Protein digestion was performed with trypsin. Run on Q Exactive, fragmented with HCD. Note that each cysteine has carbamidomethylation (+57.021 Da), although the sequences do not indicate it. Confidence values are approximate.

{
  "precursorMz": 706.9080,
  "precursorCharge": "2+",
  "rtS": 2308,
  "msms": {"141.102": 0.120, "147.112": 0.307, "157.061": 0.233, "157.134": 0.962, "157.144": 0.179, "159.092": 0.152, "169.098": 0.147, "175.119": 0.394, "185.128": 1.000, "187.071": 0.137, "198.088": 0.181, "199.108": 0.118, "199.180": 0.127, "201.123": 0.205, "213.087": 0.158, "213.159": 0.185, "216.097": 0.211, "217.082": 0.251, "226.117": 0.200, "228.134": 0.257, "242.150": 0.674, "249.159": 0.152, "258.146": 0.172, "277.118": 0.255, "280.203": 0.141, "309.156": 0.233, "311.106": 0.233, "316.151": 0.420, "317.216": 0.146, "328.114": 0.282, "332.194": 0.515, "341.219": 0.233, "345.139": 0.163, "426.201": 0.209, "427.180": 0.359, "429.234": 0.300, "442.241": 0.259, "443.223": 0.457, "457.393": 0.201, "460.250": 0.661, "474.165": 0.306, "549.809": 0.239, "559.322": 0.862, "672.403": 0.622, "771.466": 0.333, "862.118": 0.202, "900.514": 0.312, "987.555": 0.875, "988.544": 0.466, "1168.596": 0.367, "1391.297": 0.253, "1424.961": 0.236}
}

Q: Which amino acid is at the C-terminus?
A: Lysine, K.

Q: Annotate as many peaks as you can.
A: y(1) +K 147.112; y(3) +GQ 332.194; y(4) +Q 460.250; y(5) +V 559.322; y(6) +I 672.403; y(7) +V 771.466; y(8) +E 900.514; y(9) +S 987.555; b(2) +AL 185.128; y(2)-17 258.146; y(4)-18 442.241; y(4)-17 443.223; b(3)-18 280.203; a(2) 157.134; int QS-18 198.088; int VI 213.159; int QS 216.097; int SE 217.082; int VQ 228.134; int LQ 242.150; int SEV 316.151; int IVQ 341.219; int QSE 345.139; int SEVI 429.234

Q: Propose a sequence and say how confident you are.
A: ALLQSEVIVQGQK 0.99

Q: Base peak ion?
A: It is b(2) at m/z 185.128: the first 2 residues (AL), charge 1+.

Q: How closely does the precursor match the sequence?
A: The m/z should be 706.9090 in theory, so the error is -1.4 ppm.

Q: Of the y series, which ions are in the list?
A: y1, y3, y4, y5, y6, y7, y8 and y9.